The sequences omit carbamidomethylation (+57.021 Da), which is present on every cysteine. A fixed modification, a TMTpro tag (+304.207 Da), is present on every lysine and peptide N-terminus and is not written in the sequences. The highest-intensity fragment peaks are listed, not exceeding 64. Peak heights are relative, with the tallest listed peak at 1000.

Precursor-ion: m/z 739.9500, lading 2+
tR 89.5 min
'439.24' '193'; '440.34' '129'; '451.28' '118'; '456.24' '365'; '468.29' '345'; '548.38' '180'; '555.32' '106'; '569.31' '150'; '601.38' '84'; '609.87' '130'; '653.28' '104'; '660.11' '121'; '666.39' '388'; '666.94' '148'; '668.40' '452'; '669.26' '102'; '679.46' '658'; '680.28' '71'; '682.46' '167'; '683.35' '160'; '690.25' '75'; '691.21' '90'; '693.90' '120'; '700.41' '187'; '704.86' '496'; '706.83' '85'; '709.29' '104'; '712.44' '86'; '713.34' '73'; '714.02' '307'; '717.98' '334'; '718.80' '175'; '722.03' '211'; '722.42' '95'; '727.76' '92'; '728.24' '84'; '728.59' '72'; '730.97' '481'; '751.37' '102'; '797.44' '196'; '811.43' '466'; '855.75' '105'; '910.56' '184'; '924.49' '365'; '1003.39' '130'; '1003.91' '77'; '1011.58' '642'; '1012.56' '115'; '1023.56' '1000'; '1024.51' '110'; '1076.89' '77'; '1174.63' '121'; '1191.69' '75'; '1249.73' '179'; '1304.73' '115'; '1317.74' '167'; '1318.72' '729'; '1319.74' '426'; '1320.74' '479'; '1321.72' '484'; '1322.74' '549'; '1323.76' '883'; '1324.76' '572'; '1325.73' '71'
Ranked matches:
1. YTLELVPALR - 0.99
PTMs: only the fixed ones; Chemical formula: C63[13C]7H116N14[15N]2O18; Calculated monoisotopic mass: 1477.8829 Da; Share of listed intensity explained: 36%; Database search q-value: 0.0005; From protein: Alpha/beta hydrolase fold (KY5_7317c, A0A291QLL1); Location: 232-241; Observed mass: 1477.885 Da
Labelled peaks: y_4 456.24, y_5 555.32, y_6 668.40, y_7 797.44, y_8 910.56, y_9 1011.58, b_1 468.29, b_2 569.31, b_3 682.46, b_4 811.43, b_5 924.49, b_6 1023.56, b_8 1191.69, b_9 1304.73, y_4-17 439.24, precursor-18^2+ 730.97, y_6 isotope 669.26, y_9 isotope 1012.56, b_6 isotope 1024.51

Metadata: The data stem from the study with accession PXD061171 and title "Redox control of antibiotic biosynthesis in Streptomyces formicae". Origin (species): Streptomyces formicae. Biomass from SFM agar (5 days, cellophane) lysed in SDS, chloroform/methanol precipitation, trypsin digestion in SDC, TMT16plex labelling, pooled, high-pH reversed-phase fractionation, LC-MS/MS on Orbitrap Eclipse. Experimental condition: material: whole-cell biomass; medium: SFM agar; time: 5 days growth. The proteins had been digested by trypsin. These are CID spectra acquired on Orbitrap Eclipse. MS2 resolution: low (0.5 m/z tolerance).